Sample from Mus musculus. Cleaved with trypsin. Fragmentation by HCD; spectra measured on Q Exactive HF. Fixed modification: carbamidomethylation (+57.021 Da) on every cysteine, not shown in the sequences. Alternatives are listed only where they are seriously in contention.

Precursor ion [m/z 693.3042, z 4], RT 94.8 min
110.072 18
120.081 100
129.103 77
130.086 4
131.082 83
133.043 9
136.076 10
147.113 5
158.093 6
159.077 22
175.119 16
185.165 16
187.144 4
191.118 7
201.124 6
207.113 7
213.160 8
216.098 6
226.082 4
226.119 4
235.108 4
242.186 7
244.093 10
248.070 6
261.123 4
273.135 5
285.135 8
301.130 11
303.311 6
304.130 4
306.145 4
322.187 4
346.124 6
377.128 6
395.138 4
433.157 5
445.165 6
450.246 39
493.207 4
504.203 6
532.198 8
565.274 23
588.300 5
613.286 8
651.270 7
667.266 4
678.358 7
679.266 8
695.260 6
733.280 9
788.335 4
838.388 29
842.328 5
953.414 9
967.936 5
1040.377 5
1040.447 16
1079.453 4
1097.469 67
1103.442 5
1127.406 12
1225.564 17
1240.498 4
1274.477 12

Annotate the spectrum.
175.12  y1 +R
322.19  y2 +F
450.25  y3 +Q
565.27  y4 +D
678.36  y5 +I
838.39  y6 +C
953.41  y7 +D
1040.45  y8 +S
1097.47  y9 +G
1225.56  y10 +K
613.29  y10^2+
159.08  b2 +SA
306.15  b3 +F
158.09  y1-NH3
1079.45  y9-H2O
131.08  a2
207.11  internal-FS-CO
216.10  internal-DQ-CO
235.11  internal-FS
242.19  internal-IK
244.09  internal-DQ
248.07  internal-SC
273.14  internal-HY-CO
285.14  internal-FH
301.13  internal-HY
346.12  internal-TED
377.13  internal-FSC-H2O
395.14  internal-FSC
433.16  internal-STED
445.17  internal-CFH
532.20  internal-SCFH
110.07  immonium H
120.08  immonium F
133.04  immonium C(cam)
136.08  immonium Y

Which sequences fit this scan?
SAFSCFHYSTEDIKGSDCIDQFR, 0.99